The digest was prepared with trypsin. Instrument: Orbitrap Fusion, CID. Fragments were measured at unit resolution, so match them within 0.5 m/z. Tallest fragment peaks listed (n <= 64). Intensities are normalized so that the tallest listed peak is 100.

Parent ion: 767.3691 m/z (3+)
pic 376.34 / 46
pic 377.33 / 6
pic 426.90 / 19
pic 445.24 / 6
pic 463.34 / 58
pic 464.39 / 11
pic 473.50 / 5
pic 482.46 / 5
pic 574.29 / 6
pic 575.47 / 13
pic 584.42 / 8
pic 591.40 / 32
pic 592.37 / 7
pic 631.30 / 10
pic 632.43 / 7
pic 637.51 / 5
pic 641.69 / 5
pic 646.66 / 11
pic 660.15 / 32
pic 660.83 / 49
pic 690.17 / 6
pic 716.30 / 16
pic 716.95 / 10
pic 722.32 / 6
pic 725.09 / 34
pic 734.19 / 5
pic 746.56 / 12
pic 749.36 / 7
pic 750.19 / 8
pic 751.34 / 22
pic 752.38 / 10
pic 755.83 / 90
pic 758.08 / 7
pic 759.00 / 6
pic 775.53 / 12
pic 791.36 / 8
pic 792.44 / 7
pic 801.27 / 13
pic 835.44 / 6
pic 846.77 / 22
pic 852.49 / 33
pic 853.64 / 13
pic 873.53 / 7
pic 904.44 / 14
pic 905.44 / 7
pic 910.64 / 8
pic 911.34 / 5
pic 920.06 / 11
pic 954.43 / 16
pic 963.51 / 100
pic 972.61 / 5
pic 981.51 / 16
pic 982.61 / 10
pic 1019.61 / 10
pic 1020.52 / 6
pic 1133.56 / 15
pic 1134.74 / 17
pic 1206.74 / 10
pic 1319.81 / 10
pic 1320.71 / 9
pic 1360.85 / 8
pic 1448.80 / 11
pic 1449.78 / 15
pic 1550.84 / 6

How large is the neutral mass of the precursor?
Mass (neutral) 2299.085 Da, computed as (m/z − 1.00728) × 3.

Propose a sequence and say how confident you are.
[TMT6plex]-SQWC[Carbamidomethyl]LDNWETC[Carbamidomethyl]QSK[TMT6plex]
Posterior probability: 0.99
Other contenders: none close

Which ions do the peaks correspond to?
y1 376.34
y2 463.34
y3 591.40
y4 751.34
y5 852.49
y5++ 426.90
y6 981.51
y7++ 584.42
y10++ 755.83
b3 631.30
b4 791.36
b5 904.44
b6 1019.61
b7 1133.56
b8++ 660.15
b9 1448.80
b9++ 725.09
b10++ 775.53
y3-NH3 574.29
y7-H2O++ 575.47
y10-H2O++ 746.56
b12-H2O++ 910.64
b9-H2O++ or b9-NH3++ 716.30
y1 iso1 377.33
y2 iso1 464.39
y3 iso1 592.37
y4 iso1 752.38
y5 iso1 853.64
b5 iso1 905.44
y6 iso1 982.61
b6 iso1 1020.52

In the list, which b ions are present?
b3, b4, b5, b6, b7, b8, b9 and b10.

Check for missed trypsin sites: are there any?
No site was missed.

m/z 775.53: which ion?
The m/z 775.53 peak is b10++, meaning the first 10 residues (SQWCLDNWET), charge 2+.

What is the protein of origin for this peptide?
Uncharacterized protein (PAPYR_6508, A0ABQ8UHC5), residues 128 to 141.